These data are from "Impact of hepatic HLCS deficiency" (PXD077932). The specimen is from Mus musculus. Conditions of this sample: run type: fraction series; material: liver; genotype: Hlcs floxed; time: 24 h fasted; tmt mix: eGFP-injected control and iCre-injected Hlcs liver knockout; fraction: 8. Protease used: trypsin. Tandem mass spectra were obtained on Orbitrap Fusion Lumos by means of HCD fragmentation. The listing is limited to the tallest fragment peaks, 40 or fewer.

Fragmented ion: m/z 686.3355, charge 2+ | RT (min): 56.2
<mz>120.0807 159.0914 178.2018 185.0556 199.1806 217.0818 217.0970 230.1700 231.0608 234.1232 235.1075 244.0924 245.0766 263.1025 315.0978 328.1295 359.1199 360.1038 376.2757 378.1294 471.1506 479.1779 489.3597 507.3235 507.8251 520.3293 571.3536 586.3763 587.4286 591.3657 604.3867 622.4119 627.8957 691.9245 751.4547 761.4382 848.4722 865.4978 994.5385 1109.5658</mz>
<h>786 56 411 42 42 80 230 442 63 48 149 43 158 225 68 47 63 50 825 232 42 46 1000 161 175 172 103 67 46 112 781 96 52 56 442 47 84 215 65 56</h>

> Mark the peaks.
120.0807  imm(F)
217.0818  internal DE-CO
230.1700  intact tag
231.0608  internal DD
235.1075  a(2)
244.0924  internal EN
245.0766  internal DE
263.1025  b(2)
359.1199  internal DEN
360.1038  internal DDE
376.2757  y(1)
378.1294  b(3)
489.3597  y(2)
586.3763  y(3)-H2O
604.3867  y(3)
751.4547  y(4)
848.4722  y(5)-NH3
865.4978  y(5)
994.5385  y(6)
1109.5658  y(7)

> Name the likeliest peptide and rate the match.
{"FDDENFDLK(+229.16)": "confident, 99%"}

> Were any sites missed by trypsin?
There are none.

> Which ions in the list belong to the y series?
y1, y2, y3, y4, y5, y6 and y7.